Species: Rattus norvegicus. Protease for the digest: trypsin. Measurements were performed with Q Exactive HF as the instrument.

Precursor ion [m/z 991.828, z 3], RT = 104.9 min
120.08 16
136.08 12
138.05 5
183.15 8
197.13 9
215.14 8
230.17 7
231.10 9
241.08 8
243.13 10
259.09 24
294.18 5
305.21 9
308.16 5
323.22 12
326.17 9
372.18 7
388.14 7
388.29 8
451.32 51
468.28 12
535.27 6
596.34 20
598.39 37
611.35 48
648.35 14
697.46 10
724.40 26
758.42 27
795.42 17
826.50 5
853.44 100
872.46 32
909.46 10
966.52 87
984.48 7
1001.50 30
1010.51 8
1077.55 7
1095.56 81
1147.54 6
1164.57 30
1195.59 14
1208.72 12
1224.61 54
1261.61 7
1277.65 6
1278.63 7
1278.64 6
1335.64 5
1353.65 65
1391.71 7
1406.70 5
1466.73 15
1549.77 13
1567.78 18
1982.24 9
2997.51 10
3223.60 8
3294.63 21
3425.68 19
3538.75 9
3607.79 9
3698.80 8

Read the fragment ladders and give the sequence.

A neutral mass of 2972.462 Da follows from the precursor at m/z 991.828 with charge 3+.

For the y series, read from the C-terminus and start from water plus a proton (19.018):
y1 451.32: +432.30 = K(+304.21)
y2 611.35: +160.03 = C(+57.02)
y3 758.42: +147.07 = F
y4 872.46: +114.04 = N
y5 1001.50: +129.04 = E
y6 1164.57: +163.07 = Y
y7 1277.65: +113.08 = L/I
y8 1406.70: +129.05 = E
Delta (MH+ - last y): 1566.77 = a gap of unknown composition

b-ion ladder, read starting at the N-terminus, from a single proton (1.007):
b1 468.28: +467.27 = Y with the terminal +304.21
b2 596.34: +128.06 = Q
b3 724.40: +128.06 = Q
b4 853.44: +129.04 = E
b5 966.52: +113.08 = L/I
b6 1095.56: +129.04 = E
b7 1224.61: +129.05 = E
b8 1353.65: +129.04 = E
b9 1466.73: +113.08 = L/I
b10 1567.78: +101.05 = T

The peptide that matches is [TMTpro]-YQQELEEEITELYENFC[Carbamidomethyl]K[TMTpro], with a calculated mass of 2972.461 Da. Caveat: nothing in these steps tells L from I.

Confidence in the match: near certain
Interpreted peaks:
451.32: y1
611.35: y2
758.42: y3
872.46: y4
1001.50: y5
1164.57: y6
1277.65: y7
1406.70: y8
468.28: b1
596.34: b2
724.40: b3
853.44: b4
966.52: b5
1095.56: b6
1224.61: b7
1353.65: b8
1466.73: b9
1567.78: b10
984.48: y5-NH3
1147.54: y6-NH3
1077.55: b6-H2O
1335.64: b8-H2O
1549.77: b10-H2O
197.13: int IT-H2O
215.14: int IT
231.10: int TE
241.08: int EE-H2O
243.13: int EL
259.09: int EE
372.18: int ELE
388.14: int EEE
120.08: immonium F
136.08: immonium Y
305.21: intact tag